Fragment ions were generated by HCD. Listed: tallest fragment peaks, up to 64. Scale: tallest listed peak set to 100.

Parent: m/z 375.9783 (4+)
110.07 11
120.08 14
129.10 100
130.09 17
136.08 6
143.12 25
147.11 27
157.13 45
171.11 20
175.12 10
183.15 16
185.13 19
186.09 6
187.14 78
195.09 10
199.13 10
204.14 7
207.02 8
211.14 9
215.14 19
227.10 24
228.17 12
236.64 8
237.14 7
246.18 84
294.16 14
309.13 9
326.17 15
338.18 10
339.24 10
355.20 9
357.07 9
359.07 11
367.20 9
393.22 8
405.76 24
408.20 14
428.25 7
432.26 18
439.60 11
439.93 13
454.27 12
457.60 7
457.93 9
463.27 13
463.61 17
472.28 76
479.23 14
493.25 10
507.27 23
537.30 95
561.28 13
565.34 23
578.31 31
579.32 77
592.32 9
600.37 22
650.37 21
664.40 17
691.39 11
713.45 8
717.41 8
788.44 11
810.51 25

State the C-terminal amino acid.
K, that is, lysine.

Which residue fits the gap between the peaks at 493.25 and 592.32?
The gap equals 99.07 and corresponds to valine (V), which has a residue mass of 99.07.

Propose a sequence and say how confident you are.
LANGHVVPIKPQ[Deamidated]VK
Estimated confidence: 0.99
Runners-up: none

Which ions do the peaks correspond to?
110.07  H immonium
129.10  y1-H2O
130.09  y1-NH3
147.11  y1
157.13  a2
185.13  b2
228.17  y2-H2O
236.64  y4++
246.18  y2
294.16  int GHV
309.13  int NGH
326.17  int PQ[Deamidated]V
338.18  b4-H2O
339.24  int PIK
355.20  int KPQ[Deamidated]
393.22  int GHVV
405.76  y7++
408.20  int NGHV
439.60  y12+++
439.93  y12+++ M+1
454.27  y4-H2O
463.27  y13+++
463.61  y13+++ M+1
472.28  y4
493.25  b5
565.34  int PIKPQ[Deamidated]
592.32  b6
600.37  y5
664.40  int PIKPQ[Deamidated]V
691.39  b7
788.44  b8
810.51  y7

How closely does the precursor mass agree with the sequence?
Theoretical m/z = 375.9779, thus error = +1.1 ppm.

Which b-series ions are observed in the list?
b2, b5, b6, b7 and b8.